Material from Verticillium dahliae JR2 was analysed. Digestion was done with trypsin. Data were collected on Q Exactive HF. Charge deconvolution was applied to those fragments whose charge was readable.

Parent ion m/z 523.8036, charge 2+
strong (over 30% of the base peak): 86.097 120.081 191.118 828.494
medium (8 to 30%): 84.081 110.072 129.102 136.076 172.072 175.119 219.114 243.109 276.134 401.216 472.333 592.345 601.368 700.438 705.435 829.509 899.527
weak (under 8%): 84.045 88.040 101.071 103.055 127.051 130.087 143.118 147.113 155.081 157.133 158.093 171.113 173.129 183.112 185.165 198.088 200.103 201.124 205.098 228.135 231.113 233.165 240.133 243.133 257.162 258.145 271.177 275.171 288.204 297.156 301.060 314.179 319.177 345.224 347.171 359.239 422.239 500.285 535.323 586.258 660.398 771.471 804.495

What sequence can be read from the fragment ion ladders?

Neutral mass 1045.593 Da (precursor m/z 523.8036, 2+).

y ladder as read from the C-terminus, with water plus a proton (19.018) as the base:
y1 175.119: +156.101 = R
y2 288.204: +113.085 = L/I
y3 359.239: +71.035 = A
y5 601.368: +242.129 = possibly E + L/I, or K + N
y6 700.438: +99.070 = V
y7 771.471: +71.033 = A
y8 828.494: +57.023 = G
y9 899.527: +71.033 = A
Final y -> MH+: 147.07 = F

b series, read from the N-terminus, beginning at a proton (1.007):
b2 219.114: +218.107 = possibly A + F
b3 276.134: +57.020 = G
b4 347.171: +71.037 = A

Together the steps give FAGAV[242.129]ALR, with each open stretch written as its mass. Read L as L or I.

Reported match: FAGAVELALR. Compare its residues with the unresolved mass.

242.129 Da is EL, whose residues add up to 242.127.
Whole peptide: calculated 1045.592 Da, measured 1045.593.

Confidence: near certain
Fragment annotation:
120.081 → Imm-F
86.097 → Imm-L/I
828.494 → y8
191.118 → a2
601.368 → y5
276.134 → b3
700.438 → y6
175.119 → y1
219.114 → b2
899.527 → y9
143.118 → int AV-CO
84.045 → Imm-E-H2O
271.177 → y2-NH3
771.471 → y7
359.239 → y3
171.113 → int AV
200.103 → int AGA
347.171 → b4
288.204 → y2
228.135 → int GAV
158.093 → y1-NH3
319.177 → a4
243.133 → int EL